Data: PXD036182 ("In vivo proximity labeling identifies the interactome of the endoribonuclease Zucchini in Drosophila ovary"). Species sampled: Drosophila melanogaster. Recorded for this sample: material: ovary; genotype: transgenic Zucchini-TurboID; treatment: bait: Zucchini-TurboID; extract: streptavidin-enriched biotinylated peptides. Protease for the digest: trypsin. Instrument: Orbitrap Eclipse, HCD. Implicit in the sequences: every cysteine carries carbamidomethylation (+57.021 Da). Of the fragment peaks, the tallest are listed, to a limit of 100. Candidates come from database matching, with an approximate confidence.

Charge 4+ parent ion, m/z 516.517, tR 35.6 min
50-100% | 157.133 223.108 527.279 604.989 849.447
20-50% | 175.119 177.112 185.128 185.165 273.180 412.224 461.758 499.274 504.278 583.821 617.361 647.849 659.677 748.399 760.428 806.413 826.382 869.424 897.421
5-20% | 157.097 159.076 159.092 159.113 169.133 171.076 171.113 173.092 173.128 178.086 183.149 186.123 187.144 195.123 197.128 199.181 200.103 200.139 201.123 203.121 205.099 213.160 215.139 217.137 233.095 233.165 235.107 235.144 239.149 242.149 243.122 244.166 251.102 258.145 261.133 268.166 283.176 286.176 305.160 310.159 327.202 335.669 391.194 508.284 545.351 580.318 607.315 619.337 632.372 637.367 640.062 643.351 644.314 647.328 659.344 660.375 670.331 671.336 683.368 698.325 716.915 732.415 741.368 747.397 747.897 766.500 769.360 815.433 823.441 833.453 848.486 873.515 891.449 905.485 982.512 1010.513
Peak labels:
157.133	internal AL-28
175.119	y1
185.128	internal AL
187.144	internal IT-28
197.128	internal IT-18
200.103	internal GAA
215.139	internal IT
223.108	a2
233.095	b2-18
242.149	internal GAL
251.102	b2
273.180	y4(2+)
412.224	y6(2+)
461.758	y7(2+)
527.279	y8(2+)
545.351	y4
583.821	y9(2+)
604.989	y16(3+)
619.337	y10(2+)
643.351	y5-17
647.849	y11(2+)
659.344	y17(3+)
659.677	y17(3+) isotope
660.375	y5
670.331	a6
683.368	y12(2+)
698.325	b6
741.368	a7
747.397	y14(2+)
747.897	y14(2+) isotope
769.360	b7
806.413	y6-17
823.441	y6
826.382	b8
869.424	a9
897.421	b9
905.485	y7-17
982.512	a10
1010.513	b10
Top candidate: SYYRGAAGALMVYDITRR
Match confidence: secure, 99%
Runners-up: none
Molecular formula: C91H143N27O26S; Cleavages seen: 13 of 17; Source protein: Ras-related protein Rab-14 (Rab14, Q86BK8); Species: Drosophila melanogaster; Residues whose order the peaks leave open: Y3-R4, G5-A6, I15-R17